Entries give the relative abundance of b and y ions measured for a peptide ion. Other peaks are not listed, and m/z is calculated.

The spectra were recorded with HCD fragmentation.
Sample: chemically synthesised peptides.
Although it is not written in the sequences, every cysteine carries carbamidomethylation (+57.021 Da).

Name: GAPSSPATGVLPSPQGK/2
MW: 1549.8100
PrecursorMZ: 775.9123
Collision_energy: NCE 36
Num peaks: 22
129.07 2 b2
147.11 3 y1
204.13 10 y2
226.12 21 b3
313.15 3 b4
332.19 4 y3
400.18 4 b5
429.25 75 y4
497.24 2 b6
516.28 12 y5
576.32 3 y12 2+
613.33 100 y6
619.84 1 y13 2+
711.88 2 y15 2+
726.41 34 y7
825.48 5 y8
882.50 17 y9
983.55 18 y10
1054.59 8 y11
1151.64 29 y12
1238.67 4 y13
1325.71 4 y14

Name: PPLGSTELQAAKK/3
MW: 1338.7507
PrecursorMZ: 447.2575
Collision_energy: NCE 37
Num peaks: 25
147.11 25 y1
195.11 5 b2
209.14 4 y4 2+
273.17 2 y5 2+
275.21 35 y2
308.20 21 b3
329.72 3 y6 2+
346.24 28 y3
365.22 25 b4
417.28 66 y4
452.25 22 b5
516.79 2 y10 2+
545.34 34 y5
553.30 30 b6
573.33 2 y11 2+
621.86 1 y12 2+
658.42 22 y6
682.34 100 b7
787.47 6 y7
795.42 14 b8
888.51 3 y8
923.48 1 b9
975.55 1 y9
1032.57 11 y10
1145.65 4 y11

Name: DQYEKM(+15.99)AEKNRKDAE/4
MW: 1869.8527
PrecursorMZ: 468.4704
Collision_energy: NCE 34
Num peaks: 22
148.06 18 y1
219.10 7 y2
244.09 32 b2
354.18 1 y9 3+
366.69 2 y6 2+
403.20 5 y10 3+
407.16 2 b3
430.73 13 y7 2+
445.89 16 y11 3+
488.91 12 y12 3+
495.25 9 y8 2+
513.25 3 b12 3+
530.77 23 y9 2+
543.26 100 y13 3+
575.27 3 b14 3+
585.95 2 y14 3+
604.29 16 y10 2+
618.32 1 y5
668.34 19 y11 2+
732.36 3 y6
732.86 9 y12 2+
860.46 2 y7

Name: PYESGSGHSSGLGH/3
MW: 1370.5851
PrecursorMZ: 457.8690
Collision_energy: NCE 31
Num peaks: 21
156.08 100 y1
213.10 33 y2
261.12 27 b2
326.18 3 y3
347.67 9 y7 2+
383.20 9 y4
390.17 8 b3
408.17 10 b8 2+
419.69 6 y9 2+
448.20 14 y10 2+
470.24 14 y5
491.72 40 y11 2+
523.71 3 b11 2+
556.24 33 y12 2+
557.27 36 y6
637.77 35 y13 2+
678.27 3 b7
694.33 6 y7
751.35 6 y8
895.40 4 y10
982.43 15 y11